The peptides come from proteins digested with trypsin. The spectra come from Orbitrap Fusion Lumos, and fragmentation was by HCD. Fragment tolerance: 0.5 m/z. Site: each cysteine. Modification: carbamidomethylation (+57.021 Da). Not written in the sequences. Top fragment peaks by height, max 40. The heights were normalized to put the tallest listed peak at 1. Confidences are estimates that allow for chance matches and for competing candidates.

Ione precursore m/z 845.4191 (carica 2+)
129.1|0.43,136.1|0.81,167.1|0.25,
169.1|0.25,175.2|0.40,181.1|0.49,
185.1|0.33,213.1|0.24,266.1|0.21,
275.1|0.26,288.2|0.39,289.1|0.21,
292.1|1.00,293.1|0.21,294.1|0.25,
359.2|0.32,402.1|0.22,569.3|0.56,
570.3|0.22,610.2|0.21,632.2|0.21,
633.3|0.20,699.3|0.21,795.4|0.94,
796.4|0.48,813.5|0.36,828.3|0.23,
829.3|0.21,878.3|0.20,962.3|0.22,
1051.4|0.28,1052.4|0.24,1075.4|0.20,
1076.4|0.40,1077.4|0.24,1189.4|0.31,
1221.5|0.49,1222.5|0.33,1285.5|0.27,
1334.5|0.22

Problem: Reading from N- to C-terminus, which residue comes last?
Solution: R (arginine).

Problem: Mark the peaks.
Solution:
m/z 175.2: y1 +R
m/z 288.2: y2 +I
m/z 359.2: y3 +A
m/z 569.3: y5 +PI
m/z 795.4: y7 +PE
m/z 1285.5: y12
m/z 292.1: b2 +YQ
m/z 275.1: b2-NH3
m/z 878.3: b8-NH3
m/z 570.3: y5 13C
m/z 796.4: y7 13C

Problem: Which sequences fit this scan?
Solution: YQIGGDNM(+15.99)PEPIAIR
Reliability: secure

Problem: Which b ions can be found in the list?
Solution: b2.

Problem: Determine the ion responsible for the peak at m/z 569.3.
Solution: The signal at m/z 569.3 is annotated y5: the last 5 residues (PIAIR), charge 1+.